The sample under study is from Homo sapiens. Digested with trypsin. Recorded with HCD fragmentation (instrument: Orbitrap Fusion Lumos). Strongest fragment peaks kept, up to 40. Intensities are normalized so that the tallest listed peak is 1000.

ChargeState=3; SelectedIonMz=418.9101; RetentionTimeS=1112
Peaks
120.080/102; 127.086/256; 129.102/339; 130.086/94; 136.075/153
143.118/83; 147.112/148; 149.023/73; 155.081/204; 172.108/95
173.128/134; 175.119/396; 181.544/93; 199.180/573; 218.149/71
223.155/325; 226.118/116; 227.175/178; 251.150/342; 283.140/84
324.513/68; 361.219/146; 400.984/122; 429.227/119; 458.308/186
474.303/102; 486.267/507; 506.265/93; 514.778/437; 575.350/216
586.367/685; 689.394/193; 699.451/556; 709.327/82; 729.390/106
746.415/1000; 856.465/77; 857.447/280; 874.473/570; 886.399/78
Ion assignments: {"175.119": "y1 +R", "361.219": "y2 +K[Carboxymethyl]", "474.303": "y3 +I", "575.350": "y4 +T", "689.394": "y5 +N", "746.415": "y6 +G", "874.473": "y7 +Q", "486.267": "y8++ +P", "324.513": "y8+++", "514.778": "y9++ +G", "227.175": "b2 +IL", "729.390": "y6-NH3", "856.465": "y7-H2O", "857.447": "y7-NH3", "429.227": "y7-NH3++", "506.265": "y9-NH3++", "199.180": "a2", "127.086": "GP-CO internal", "155.081": "GP internal", "226.118": "PQ internal", "283.140": "GPQ internal"}
Peptide candidates: {"ILGPQGNTIK[Carboxymethyl]R": "75%"}
Neutral mass: 1253.708 Da